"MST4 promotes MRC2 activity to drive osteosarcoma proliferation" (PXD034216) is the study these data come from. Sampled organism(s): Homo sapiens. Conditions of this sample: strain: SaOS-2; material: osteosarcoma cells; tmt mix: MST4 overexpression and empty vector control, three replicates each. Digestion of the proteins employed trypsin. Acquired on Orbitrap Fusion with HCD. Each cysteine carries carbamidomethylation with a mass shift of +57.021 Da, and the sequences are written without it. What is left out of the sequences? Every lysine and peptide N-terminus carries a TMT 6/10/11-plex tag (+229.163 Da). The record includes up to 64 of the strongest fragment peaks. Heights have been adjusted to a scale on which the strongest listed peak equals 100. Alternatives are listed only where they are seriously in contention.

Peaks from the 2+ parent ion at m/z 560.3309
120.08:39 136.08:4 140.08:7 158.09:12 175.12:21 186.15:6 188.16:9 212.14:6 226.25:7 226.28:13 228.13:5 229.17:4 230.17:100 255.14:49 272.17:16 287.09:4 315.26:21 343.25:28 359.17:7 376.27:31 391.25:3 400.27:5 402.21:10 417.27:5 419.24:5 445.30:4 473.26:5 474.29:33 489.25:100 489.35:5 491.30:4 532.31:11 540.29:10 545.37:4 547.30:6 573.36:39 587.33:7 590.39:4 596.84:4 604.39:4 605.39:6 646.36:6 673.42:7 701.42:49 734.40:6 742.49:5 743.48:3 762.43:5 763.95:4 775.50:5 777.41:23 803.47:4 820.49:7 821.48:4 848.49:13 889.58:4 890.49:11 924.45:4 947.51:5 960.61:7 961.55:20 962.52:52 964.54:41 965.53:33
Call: IMVQFPR
Estimated probability: 0.99
PTMs: only the fixed ones
Elemental formula: C49[13C]4H87N12[15N]O11S
Error: -0.1 ppm
From protein: Mediator of RNA polymerase II transcription subunit 17 (MED17, Q9NVC6)
Species: Homo sapiens
Neutral mass: 1118.647 Da
Ion assignments:
  230.17 tag ion
  255.14 y2-NH3
  701.42 b4
  120.08 Imm-F
  573.36 b3
  474.29 b2
  343.25 b1
  777.41 y6
  175.12 y1
  315.26 a1
  272.17 y2
  848.49 b5
  158.09 y1-NH3
  402.21 y3-NH3
  673.42 a4
  359.17 int MVQ
  820.49 a5
  646.36 y5
  547.30 y4
  419.24 y3
  545.37 a3